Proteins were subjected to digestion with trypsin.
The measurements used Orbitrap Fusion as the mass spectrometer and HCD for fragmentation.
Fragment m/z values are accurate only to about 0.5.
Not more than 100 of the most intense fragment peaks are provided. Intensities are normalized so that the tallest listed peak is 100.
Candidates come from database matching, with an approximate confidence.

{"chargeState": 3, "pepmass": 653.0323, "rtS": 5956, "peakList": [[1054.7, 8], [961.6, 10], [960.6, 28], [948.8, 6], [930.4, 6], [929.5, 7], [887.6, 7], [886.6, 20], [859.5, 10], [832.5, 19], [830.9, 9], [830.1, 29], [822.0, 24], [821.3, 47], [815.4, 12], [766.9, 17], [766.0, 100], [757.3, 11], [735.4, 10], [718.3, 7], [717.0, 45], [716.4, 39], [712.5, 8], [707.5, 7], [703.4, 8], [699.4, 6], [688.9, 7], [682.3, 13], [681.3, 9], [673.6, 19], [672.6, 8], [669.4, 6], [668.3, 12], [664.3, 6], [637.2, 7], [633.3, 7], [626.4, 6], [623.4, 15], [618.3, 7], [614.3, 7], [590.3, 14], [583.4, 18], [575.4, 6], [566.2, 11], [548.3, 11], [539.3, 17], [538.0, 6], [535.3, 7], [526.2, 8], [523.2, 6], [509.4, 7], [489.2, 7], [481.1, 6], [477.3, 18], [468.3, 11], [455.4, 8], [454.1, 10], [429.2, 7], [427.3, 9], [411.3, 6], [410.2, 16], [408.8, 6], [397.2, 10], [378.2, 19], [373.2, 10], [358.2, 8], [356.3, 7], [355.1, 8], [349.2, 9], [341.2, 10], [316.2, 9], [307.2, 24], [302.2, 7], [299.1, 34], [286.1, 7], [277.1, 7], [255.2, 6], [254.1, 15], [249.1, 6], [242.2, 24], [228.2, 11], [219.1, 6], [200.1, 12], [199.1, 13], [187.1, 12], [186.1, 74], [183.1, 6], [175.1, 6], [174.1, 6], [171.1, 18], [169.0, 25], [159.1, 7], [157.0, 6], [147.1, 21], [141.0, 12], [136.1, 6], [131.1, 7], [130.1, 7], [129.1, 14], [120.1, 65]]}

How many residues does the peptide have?
Residues: 18.

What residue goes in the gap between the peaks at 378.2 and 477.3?
For a gap of 99.1, the match is valine (V), with residue mass 99.1.

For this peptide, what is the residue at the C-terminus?
K = lysine.

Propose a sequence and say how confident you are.
1) ANLQVSVDAVKELLVAC(+57.02)K, firm, 99%

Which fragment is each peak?
y1-H2O = 129.1 | y1 = 147.1 | b2 = 186.1 | b3 = 299.1 | y2 = 307.2 | y3 = 378.2 | b4 = 427.3 | y4 = 477.3 | y5 = 590.3 | y11++ = 623.4 | y6 = 703.4 | b7 = 712.5 | y13++ = 716.4 | y14++ = 766.0 | y15++ = 830.1 | y7 = 832.5 | y16++ = 886.6 | y8 = 960.6 | y8 iso1 = 961.6